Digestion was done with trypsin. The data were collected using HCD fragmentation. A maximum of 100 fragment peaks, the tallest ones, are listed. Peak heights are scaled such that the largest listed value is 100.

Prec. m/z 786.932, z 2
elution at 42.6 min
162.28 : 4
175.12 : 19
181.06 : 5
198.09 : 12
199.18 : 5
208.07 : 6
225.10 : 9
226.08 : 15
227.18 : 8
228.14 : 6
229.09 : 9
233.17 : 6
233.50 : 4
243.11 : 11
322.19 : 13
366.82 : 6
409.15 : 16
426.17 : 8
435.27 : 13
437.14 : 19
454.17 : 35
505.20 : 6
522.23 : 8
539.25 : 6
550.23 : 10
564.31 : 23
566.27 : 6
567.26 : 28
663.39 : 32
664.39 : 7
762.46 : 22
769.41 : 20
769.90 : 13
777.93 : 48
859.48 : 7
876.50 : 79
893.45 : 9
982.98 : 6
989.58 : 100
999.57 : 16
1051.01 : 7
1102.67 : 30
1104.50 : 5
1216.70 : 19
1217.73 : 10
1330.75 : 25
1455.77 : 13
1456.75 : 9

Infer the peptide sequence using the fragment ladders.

Taking the precursor at m/z 786.932 with its charge of 2+, we get a neutral mass of 1571.849 Da.

y ladder, starting at 19.018 for water plus a proton, read from the C-terminus:
y1 175.12: +156.10 = R
y2 322.19: +147.07 = F
y3 435.27: +113.08 = L/I
y4 564.31: +129.04 = E
y5 663.39: +99.08 = V
y6 762.46: +99.07 = V
y7 876.50: +114.04 = N
y8 989.58: +113.08 = L/I
y9 1102.67: +113.09 = L/I
y10 1216.70: +114.03 = N
y11 1330.75: +114.05 = N
Last y ion to MH+: 242.11 = a gap (could be E + L/I, or N + Q, in either order)

Result: <gap 242.11>NNLLNVVELFR, incomplete where a mass is shown. L is written for L/I.

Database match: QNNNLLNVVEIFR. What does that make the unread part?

Gap 242.11 -> QN (242.102)
The whole peptide comes to 1571.842 Da, against 1571.849 measured.

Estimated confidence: 0.99
Peak assignments:
989.58: y8
876.50: y7
777.93: precursor-H2O++
454.17: b4-NH3
663.39: y5
1102.67: y9
567.26: b5-NH3
1330.75: y11
564.31: y4
762.46: y6
1216.70: y10
175.12: y1
226.08: b2-NH3
435.27: y3
322.19: y2
243.11: b2
893.45: b8-NH3
229.09: NN internal
225.10: b2-H2O
227.18: LL internal
859.48: y7-NH3
566.27: b5-H2O
228.14: NL internal
199.18: LL-CO internal